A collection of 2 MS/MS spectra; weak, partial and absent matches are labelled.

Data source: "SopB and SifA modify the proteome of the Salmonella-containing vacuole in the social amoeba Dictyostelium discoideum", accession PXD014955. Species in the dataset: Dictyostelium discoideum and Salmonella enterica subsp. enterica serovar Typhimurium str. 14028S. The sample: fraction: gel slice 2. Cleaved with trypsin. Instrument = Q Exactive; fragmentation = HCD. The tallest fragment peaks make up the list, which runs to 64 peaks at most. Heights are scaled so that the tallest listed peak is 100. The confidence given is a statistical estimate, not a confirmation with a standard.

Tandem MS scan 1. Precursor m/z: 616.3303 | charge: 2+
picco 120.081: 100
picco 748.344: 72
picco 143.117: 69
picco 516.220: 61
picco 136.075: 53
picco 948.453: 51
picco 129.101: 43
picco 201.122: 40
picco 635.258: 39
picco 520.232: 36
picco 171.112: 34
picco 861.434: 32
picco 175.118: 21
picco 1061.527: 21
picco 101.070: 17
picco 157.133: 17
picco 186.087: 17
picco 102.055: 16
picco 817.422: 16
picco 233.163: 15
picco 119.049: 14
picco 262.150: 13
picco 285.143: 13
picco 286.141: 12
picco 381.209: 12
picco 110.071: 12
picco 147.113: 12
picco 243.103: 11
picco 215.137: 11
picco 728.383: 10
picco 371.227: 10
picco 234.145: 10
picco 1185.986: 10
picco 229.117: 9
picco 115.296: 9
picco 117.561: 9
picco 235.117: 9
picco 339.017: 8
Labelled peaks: 175.12 [y1 +R], 262.15 [y2 +S], 520.23 [y4 +EE], 635.26 [y5 +D], 748.34 [y6 +L], 861.43 [y7 +L], 948.45 [y8 +S], 171.11 [b2 +GI], 371.23 [b4 +LS], 143.12 [a2], 201.12 [LS internal], 229.12 [LD internal], 102.06 [E immonium]
First choice: GILSLLDEESR, probability 0.99
PTMs: none
Monoisotopic mass: 1230.6456 Da
Cleavages seen: 8 of 10
Species: Dictyostelium discoideum

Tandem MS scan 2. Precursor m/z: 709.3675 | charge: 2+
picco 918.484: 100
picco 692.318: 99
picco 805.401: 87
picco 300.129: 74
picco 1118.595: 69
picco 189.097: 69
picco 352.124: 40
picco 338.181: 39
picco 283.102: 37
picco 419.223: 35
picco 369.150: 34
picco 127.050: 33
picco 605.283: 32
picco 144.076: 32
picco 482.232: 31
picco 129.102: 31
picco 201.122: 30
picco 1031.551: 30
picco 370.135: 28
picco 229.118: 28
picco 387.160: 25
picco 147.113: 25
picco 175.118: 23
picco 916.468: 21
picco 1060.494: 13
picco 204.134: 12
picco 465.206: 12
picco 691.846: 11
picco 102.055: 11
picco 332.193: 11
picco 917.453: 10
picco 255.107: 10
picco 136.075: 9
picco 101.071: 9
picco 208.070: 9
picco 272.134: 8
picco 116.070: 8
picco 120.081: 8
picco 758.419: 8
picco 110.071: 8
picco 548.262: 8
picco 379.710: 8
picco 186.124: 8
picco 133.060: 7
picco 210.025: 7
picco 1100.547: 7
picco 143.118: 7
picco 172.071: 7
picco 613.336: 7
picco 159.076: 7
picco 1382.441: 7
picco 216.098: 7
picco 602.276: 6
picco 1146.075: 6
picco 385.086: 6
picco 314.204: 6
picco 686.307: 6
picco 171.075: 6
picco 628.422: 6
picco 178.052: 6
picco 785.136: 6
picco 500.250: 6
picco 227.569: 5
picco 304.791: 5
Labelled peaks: 147.11 [y1 +K], 204.13 [y2 +G], 332.19 [y4 +GA], 419.22 [y5 +S], 548.26 [y6 +E], 605.28 [y7 +G], 692.32 [y8 +S], 805.40 [y9 +I], 918.48 [y10 +I], 1118.60 [y12 +SI], 172.07 [b1 +[Carbamidomethyl]-N], 300.13 [b2 +Q], 387.16 [b3 +S], 500.25 [b4 +I], 613.34 [b5 +I], 129.10 [y1-H2O], 186.12 [y2-H2O], 283.10 [b2-NH3], 369.15 [b3-H2O], 370.14 [b3-NH3], 482.23 [b4-H2O], 144.08 [a1], 272.13 [a2], 201.12 [SI internal], 216.10 [QS internal], 314.20 [SII internal], 101.07 [Q immonium], 102.06 [E immonium]
First choice: [Carbamidomethyl]-NQSIIISGESGAGK, probability 0.80